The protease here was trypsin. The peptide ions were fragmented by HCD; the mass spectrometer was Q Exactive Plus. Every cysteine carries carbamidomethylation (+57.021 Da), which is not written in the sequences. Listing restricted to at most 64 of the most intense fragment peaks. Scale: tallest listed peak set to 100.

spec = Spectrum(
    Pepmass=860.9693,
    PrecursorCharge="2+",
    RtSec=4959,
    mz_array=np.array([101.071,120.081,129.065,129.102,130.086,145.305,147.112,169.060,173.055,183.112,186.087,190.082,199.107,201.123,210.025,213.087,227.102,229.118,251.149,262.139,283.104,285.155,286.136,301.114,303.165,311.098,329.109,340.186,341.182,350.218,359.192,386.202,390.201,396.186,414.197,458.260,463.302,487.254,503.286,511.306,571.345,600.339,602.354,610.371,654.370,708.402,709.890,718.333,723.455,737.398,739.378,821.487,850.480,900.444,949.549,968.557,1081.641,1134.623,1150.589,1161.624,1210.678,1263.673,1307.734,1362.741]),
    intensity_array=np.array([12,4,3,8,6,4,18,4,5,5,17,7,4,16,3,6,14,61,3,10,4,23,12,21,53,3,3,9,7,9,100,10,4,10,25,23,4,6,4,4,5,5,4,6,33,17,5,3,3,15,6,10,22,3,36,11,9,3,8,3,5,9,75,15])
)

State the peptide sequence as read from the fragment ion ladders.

Taking the precursor at m/z 860.9693 with its charge of 2+, we get a neutral mass of 1719.924 Da.

y ions in order from the C-terminus, measured from water plus a proton (19.018):
y1 147.112: +128.094 = K
y2 262.139: +115.027 = D
y3 359.192: +97.053 = P
y4 458.260: +99.068 = V
y5 571.345: +113.085 = L/I
y6 708.402: +137.057 = H
y7 821.487: +113.085 = L/I
y8 968.557: +147.070 = F
y9 1081.641: +113.084 = L/I
y10 1210.678: +129.037 = E
y11 1307.734: +97.056 = P
MH+ - last y ion: 413.20 = residues not identified by this step

With a proton (1.007) as the starting point, the b ladder from the N-terminus reads:
b2 229.118: +228.111 = a gap that could be D + L/I, or E + V, or M + P
b3 286.136: +57.018 = G
b4 414.197: +128.061 = Q
b? 900.444: +486.247 = residues not identified by this step
b? 1150.589: +250.145 = a gap that could be H + L/I
b? 1263.673: +113.084 = L/I
b? 1362.741: +99.068 = V
End of the b ladder to MH+ - H2O: 340.18 = residues not identified by this step

Result: [gap 228.111]GQPELFLHLVPDK, incomplete where a mass is shown. L is written for L/I.

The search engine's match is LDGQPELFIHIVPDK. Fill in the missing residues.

LD accounts for the 228.111 gap (calc. 228.111).
Peptide mass: 1719.920 Da (calculated).

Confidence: 99%
Fragment matches:
Q immonium	101.071
F immonium	120.081
y1-18	129.102
y1-17	130.086
y1	147.112
int DG	173.055
int GQ	186.087
int PE-28	199.107
a2	201.123
int PD	213.087
int PE	227.102
b2	229.118
int IH	251.149
y2	262.139
b3	286.136
int DGQ	301.114
int PEL	340.186
y3-18	341.182
int HIV	350.218
y3	359.192
a4	386.202
int ELF	390.201
b4-18	396.186
b4	414.197
y4	458.260
int IHIV	463.302
int PELF	487.254
int ELFI	503.286
y5	571.345
int PELFI	600.339
y11^2	654.370
y6	708.402
y12-17^2	709.890
int PELFIH	737.398
y7	821.487
b8	900.444
y8	968.557
y9	1081.641
b10	1150.589
y10	1210.678
b11	1263.673
y11	1307.734
b12	1362.741